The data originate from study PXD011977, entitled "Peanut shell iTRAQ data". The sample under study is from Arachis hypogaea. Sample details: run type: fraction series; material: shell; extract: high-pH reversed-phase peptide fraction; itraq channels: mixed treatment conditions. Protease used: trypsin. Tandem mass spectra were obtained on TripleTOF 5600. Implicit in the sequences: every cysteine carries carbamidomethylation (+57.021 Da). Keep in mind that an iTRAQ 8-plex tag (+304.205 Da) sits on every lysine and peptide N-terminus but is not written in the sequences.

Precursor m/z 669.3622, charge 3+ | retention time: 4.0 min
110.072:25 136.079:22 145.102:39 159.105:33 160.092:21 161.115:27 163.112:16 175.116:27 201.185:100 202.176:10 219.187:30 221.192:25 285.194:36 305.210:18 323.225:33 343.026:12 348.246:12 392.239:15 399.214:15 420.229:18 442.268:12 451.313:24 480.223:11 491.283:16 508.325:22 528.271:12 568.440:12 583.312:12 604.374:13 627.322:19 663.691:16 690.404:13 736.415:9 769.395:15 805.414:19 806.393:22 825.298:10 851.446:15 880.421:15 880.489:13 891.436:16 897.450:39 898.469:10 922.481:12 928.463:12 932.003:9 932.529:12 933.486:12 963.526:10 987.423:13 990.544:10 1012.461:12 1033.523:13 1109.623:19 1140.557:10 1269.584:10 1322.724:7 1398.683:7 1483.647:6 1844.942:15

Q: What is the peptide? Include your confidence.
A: KEQDQAAVESHR (99%)

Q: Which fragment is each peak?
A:
  110.07 imm H
  175.12 y1
  399.21 y3
  627.32 y5
  663.69 precursor-NH3^3+
  690.40 b7^2+
  769.40 y7
  880.42 y8-NH3
  897.45 y8
  1012.46 y9
  1109.62 b4
  1140.56 y10
  1269.58 y11

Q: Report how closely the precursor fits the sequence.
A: Theory gives m/z 669.3674; the error is then -7.7 ppm.

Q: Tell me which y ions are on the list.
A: y1, y3, y5, y7, y8, y9, y10 and y11.